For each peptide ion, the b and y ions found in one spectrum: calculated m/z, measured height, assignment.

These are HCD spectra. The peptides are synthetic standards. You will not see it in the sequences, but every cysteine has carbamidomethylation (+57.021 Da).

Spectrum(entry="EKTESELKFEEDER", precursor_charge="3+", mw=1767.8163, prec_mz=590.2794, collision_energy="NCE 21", Mz=np.array([175.1190, 258.1448, 304.1616, 359.1925, 412.6747, 419.1885, 473.2480, 476.7222, 488.2351, 533.2642, 546.7822, 548.2311, 575.2672, 597.7855, 611.3035, 641.3015, 675.8248, 677.2737, 704.3098, 705.8228, 733.3383, 756.3466, 797.8596, 817.3938, 820.3941, 824.3421, 945.4888, 952.4371]), I=np.array([58, 81, 949, 39, 121, 32, 37, 55, 31, 446, 62, 85, 75, 39, 61, 188, 24, 89, 99, 141, 889, 1000, 33, 50, 11, 158, 38, 21]), assignment=["y1", "b2", "y2", "b3", "y6++", "y3", "b8++", "y7++", "b4", "y8++", "b9++", "y4", "b5", "y9++", "b10++", "y10++", "b11++", "y5", "b6", "y11++", "b12++", "y12++", "b13++", "b7", "y13++", "y6", "b8", "y7"])

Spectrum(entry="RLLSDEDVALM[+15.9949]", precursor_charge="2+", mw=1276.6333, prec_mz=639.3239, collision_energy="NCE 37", Mz=np.array([166.0532, 270.1924, 279.1373, 350.1744, 357.6927, 383.2765, 415.2061, 464.7404, 470.3085, 585.3355, 714.3781, 829.4050, 928.4734, 999.5106, 1112.5946]), I=np.array([747, 11, 276, 29, 7, 35, 10, 4, 21, 186, 61, 1000, 252, 417, 75]), assignment=["y1", "b2", "y2", "y3", "b6++", "b3", "b7++", "b8++", "b4", "b5", "b6", "b7", "b8", "b9", "b10"])

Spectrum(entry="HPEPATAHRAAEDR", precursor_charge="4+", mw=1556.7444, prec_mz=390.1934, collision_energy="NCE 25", Mz=np.array([175.1190, 235.1190, 285.4791, 290.1459, 342.8407, 359.1855, 364.1616, 398.8707, 427.7150, 461.2143, 463.2336, 474.2358, 513.7574, 532.2514, 549.2759, 597.8024]), I=np.array([104, 156, 121, 102, 159, 57, 432, 214, 523, 124, 711, 200, 1000, 220, 174, 558]), assignment=["y1", "b2", "y7+++", "y2", "y9+++", "y6++", "b3", "y11+++", "y7++", "b4", "y8++", "y13+++", "y9++", "b5", "y10++", "y11++"])